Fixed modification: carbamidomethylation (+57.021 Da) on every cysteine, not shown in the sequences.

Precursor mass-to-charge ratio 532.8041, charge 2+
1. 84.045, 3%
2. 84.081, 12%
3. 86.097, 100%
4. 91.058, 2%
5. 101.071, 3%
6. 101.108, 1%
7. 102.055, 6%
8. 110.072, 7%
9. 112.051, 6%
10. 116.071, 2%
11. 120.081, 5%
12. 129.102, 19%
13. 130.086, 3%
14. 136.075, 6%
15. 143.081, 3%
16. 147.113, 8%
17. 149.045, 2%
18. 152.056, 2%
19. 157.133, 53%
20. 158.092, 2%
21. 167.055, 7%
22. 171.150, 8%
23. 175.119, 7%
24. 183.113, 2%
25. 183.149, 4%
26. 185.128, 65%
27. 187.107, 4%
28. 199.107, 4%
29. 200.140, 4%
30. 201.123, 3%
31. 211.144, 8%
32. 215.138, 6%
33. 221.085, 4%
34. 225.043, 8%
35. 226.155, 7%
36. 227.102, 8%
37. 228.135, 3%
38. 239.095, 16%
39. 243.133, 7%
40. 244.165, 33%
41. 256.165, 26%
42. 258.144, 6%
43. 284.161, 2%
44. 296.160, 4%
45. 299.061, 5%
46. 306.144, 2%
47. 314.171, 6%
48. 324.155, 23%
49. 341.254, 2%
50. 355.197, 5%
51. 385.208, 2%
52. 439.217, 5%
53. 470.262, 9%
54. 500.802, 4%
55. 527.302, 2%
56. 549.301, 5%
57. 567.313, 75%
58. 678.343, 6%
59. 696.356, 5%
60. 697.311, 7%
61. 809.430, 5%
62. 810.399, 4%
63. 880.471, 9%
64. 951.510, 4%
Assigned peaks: y1 = 147.113 | y2 = 244.165 | y4 = 470.262 | y5 = 567.313 | y5^2+ = 284.161 | y6 = 696.356 | y8 = 880.471 | y9 = 951.510 | b2 = 185.128 | b3 = 256.165 | y1-18 = 129.102 | y1-17 = 130.086 | y2-18 = 226.155 | y3-18 = 355.197 | y5-18 = 549.301 | y6-18 = 678.343 | a2 = 157.133 | AA internal = 143.081 | EP-28 internal = 199.107 | LE-28 internal = 215.138 | EP internal = 227.102 | LE internal = 243.133 | ALE-18 internal = 296.160 | EPP-18 internal = 306.144 | ALE internal = 314.171 | EPP internal = 324.155 | AALE internal = 385.208 | Imm-E-18 = 84.045 | Imm-K-17 = 84.081 | Imm-L/I = 86.097 | Imm-K = 101.108 | Imm-E = 102.055
Matches:
#1 LAALEPPEPK (99%)
Formula: C49H81N11O15 | Calculated mass: 1063.5914 Da | Error: +2.1 ppm | Matched intensity: 77% | Cleavages seen: 8 of 9 | Protein: Cell division control protein 42 homolog (CDC42, P60953) | Species: Homo sapiens | Residues the ladder does not order: P7-E8

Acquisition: Species: Homo sapiens. Sample details: material: lung tissue; clinical group: adjacent non-tumor lung; method: label-free LC-MS/MS, Q Exactive, basic reversed-phase fractionation; fraction: bRPLC fraction 07. Fragmentation by HCD.